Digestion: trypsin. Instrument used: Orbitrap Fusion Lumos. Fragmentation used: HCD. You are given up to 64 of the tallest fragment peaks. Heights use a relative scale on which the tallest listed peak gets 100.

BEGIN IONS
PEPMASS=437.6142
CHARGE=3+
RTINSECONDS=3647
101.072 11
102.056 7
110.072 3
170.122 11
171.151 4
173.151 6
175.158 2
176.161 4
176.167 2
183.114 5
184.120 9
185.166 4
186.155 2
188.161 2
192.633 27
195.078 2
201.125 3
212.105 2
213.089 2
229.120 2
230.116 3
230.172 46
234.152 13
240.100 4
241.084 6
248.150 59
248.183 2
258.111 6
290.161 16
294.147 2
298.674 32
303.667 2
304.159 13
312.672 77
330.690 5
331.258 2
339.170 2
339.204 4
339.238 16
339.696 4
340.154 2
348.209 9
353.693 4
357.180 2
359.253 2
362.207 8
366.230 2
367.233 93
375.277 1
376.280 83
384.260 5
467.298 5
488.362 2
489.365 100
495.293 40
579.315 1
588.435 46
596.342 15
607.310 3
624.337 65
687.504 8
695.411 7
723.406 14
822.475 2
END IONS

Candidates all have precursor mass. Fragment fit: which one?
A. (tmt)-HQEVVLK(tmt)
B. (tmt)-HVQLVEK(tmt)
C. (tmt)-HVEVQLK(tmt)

Answer A: (tmt)-HQEVVLK(tmt).

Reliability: 99%
Peak identities: y1 = 376.280 | y2 = 489.365 | y3 = 588.435 | y4 = 687.504 | b1 = 367.233 | b1++ = 184.120 | b2 = 495.293 | b2++ = 248.150 | b3 = 624.337 | b3++ = 312.672 | b4 = 723.406 | b4++ = 362.207 | b5 = 822.475 | y1-NH3 = 359.253 | b3-NH3 = 607.310 | b3-H2O++ = 303.667 | b3-NH3++ = 304.159 | b4-NH3++ = 353.693 | a1 = 339.238 | a2 = 467.298 | a3 = 596.342 | a4 = 695.411 | EV-CO internal = 201.125 | EV internal = 229.120 | QE-CO internal = 230.116 | QE-H2O internal = 240.100 | QE internal = 258.111 | QEV-H2O internal = 339.170 | QEV internal = 357.180 | imm. Q = 101.072 | imm. E = 102.056 | imm. H = 110.072 | tag ion = 230.172